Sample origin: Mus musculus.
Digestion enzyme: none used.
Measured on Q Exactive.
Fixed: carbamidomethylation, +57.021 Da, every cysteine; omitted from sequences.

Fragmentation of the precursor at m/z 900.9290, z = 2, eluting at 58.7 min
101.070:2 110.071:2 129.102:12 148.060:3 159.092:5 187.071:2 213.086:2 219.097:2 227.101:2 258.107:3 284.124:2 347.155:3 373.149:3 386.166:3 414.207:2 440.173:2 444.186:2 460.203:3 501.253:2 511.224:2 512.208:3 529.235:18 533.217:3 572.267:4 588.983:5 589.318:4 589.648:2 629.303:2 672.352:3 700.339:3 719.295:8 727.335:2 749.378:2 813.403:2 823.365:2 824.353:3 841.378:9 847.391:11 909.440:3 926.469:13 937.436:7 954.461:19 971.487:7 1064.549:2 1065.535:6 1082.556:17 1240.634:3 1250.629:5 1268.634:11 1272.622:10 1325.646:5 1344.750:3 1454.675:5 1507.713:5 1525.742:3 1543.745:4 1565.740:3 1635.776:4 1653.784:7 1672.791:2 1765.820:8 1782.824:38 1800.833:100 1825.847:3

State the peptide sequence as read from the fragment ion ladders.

Charge 2+ and m/z 900.9290 put the neutral mass of the precursor at 1799.843 Da.

y ions in order from the C-terminus, measured from water plus a proton (19.018):
y1 148.060: +129.042 = E
y2 219.097: +71.037 = A
y ion 347.155: +128.058 = a gap, perhaps Q, or A + G
y ion 533.217: +186.062 = a gap, perhaps W, or A + D, or E + G
y ion 719.295: +186.078 = W
y ion 847.391: +128.096 = K
y ion 1272.622: +425.231 = a gap of unknown composition
y ion 1543.745: +271.123 = a gap, perhaps D + R
y ion 1672.791: +129.046 = E
Delta (MH+ - last y): 128.06 = Q

With a proton (1.007) as the starting point, the b ladder from the N-terminus reads:
b2 258.107: +257.100 = a gap, perhaps A + W, or C(+57.02) + P, or E + Q
b3 414.207: +156.100 = R
b4 529.235: +115.028 = D
b6 727.335: +198.100 = a gap, perhaps P + T
b7 841.378: +114.043 = N
b8 954.461: +113.083 = L/I
b9 1082.556: +128.095 = K
b10 1268.634: +186.078 = W
b11 1325.646: +57.012 = G
b13 1525.742: +200.096 = a gap, perhaps A + E
b ion 1653.784: +128.042 = a gap, perhaps Q, or A + G
From the end of the b ladder to the whole peptide (MH+, less water): 129.06 = E

Given the precursor mass, the b ion at 1325.646 and the y ion at 347.155 break bonds that are 129.06 apart: E
Given the precursor mass, the b ion at 1525.742 and the y ion at 347.155 break bonds that are 71.04 apart: A
Given the precursor mass, the b ion at 1525.742 and the y ion at 219.097 break bonds that are 57.02 apart: G

The steps fix QERD[198.100 Da]NLKWGEAGAE, where a mass stands for residues that they leave open. I and L are not distinguished.

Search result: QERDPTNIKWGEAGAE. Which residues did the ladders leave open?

PT weighs 198.100, for the gap of 198.100.
The whole peptide comes to 1799.844 Da, against 1799.843 measured.

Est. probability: 99%
Labelled peaks: 148.060 is y1; 219.097 is y2; 347.155 is y4; 533.217 is y6; 719.295 is y7; 847.391 is y8; 1272.622 is y12; 1543.745 is y14; 1672.791 is y15; 258.107 is b2; 414.207 is b3; 529.235 is b4; 727.335 is b6; 841.378 is b7; 954.461 is b8; 1082.556 is b9; 1268.634 is b10; 1325.646 is b11; 1525.742 is b13; 1653.784 is b15; 511.224 is b4-H2O; 512.208 is b4-NH3; 823.365 is b7-H2O; 824.353 is b7-NH3; 937.436 is b8-NH3; 1064.549 is b9-H2O; 1065.535 is b9-NH3; 1250.629 is b10-H2O; 1507.713 is b13-H2O; 1565.740 is b14-NH3; 1635.776 is b15-H2O; 101.070 is a1; 926.469 is a8; 1240.634 is a10; 187.071 is internal GE; 213.086 is internal DP; 373.149 is internal WGE; 444.186 is internal WGEA; 159.092 is Imm-W